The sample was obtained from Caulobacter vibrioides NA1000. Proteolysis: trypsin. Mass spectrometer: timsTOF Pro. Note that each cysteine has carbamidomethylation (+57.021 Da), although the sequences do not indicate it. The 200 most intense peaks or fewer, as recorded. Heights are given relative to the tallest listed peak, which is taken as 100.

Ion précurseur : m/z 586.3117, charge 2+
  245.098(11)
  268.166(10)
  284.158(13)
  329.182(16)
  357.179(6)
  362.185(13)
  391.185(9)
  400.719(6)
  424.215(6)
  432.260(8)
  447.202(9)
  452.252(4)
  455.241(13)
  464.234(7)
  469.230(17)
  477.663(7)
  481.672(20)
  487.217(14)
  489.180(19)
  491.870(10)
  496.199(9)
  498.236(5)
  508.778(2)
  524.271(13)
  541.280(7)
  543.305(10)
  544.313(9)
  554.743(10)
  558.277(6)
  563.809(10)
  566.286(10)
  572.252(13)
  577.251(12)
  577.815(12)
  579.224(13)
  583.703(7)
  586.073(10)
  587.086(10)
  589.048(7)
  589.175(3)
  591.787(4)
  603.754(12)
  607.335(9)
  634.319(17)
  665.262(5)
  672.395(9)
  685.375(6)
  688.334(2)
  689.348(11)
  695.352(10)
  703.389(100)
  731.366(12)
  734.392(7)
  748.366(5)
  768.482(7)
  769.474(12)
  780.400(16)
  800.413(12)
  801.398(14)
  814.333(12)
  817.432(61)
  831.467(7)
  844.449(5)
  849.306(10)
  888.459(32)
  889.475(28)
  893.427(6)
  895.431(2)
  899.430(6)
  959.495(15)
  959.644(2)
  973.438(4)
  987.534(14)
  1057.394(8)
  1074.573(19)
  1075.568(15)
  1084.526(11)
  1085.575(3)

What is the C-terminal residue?
Arginine (R)

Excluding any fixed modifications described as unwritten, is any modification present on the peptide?
No modifications to list.

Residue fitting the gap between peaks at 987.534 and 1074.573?
gap=87.039; residue=serine (S); residue mass=87.032

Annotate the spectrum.
703.389 is y6 | 817.432 is y7 | 888.459 is y8 | 987.534 is y9 | 1074.573 is y10 | 284.158 is b3 | 469.230 is b5 | 566.286 is b6 | 800.413 is y7-NH3 | 1075.568 is y10 13C

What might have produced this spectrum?
PSVANPNVAFR (prob. 0.99)

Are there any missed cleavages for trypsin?
None were missed.

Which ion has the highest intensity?
m/z 703.389, ion y6, the last 6 residues (PNVAFR), charge 1+.

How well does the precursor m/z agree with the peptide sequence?
The calculated m/z is 586.3146, so the error is -4.9 ppm.